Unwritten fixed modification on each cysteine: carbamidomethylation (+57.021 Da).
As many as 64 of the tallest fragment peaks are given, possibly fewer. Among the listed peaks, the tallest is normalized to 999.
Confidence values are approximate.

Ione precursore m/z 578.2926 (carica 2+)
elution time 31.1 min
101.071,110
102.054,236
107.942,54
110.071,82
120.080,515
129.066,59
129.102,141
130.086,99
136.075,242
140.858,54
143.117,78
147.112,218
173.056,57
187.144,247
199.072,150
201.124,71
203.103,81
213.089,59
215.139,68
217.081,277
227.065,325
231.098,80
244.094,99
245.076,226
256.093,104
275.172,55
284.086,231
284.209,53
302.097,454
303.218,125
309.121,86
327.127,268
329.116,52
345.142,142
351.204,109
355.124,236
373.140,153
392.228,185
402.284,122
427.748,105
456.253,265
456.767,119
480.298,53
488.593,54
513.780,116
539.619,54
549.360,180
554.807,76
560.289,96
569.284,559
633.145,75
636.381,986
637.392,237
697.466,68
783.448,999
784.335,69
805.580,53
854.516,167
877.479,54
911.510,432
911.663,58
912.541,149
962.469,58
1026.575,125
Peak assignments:
| m/z | ion |
|---|---|
| 783.45 | y6 |
| 636.38 | y5 |
| 569.28 | precursor-18(2+) |
| 120.08 | imm F |
| 302.10 | b3 |
| 911.51 | y8 |
| 227.07 | b2-18 |
| 217.08 | a2 |
| 456.25 | y8(2+) |
| 102.05 | a1 |
| 355.12 | b4-18 |
| 284.09 | b3-18 |
| 245.08 | b2 |
| 147.11 | y1 |
| 392.23 | y6(2+) |
| 549.36 | y4 |
| 373.14 | b4 |
| 345.14 | a4 |
| 129.10 | y1-18 |
| 303.22 | y2 |
| 402.28 | y3 |
| 513.78 | y9(2+) |
| 101.07 | int(GA-28) |
| 427.75 | y7(2+) |
| 244.09 | int(DGA) |
| 130.09 | y1-17 |
| 129.07 | int(GA) |
| 173.06 | int(DG) |
Leading candidate: EDGAFSFVRK
Estimated confidence: high, 99%
Modified residues: none
Molecular formula: C52H78N14O16
Explained intensity: 68%
Bonds covered: 9 of 9
Protein: Sorting nexin-17 (SNX17, Q15036)
Protein positions: 169-178

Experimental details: Organism: Homo sapiens. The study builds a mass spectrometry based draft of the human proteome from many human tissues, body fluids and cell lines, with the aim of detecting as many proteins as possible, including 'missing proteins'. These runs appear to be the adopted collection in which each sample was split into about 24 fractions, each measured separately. The protease used was trypsin. Frag. method: HCD.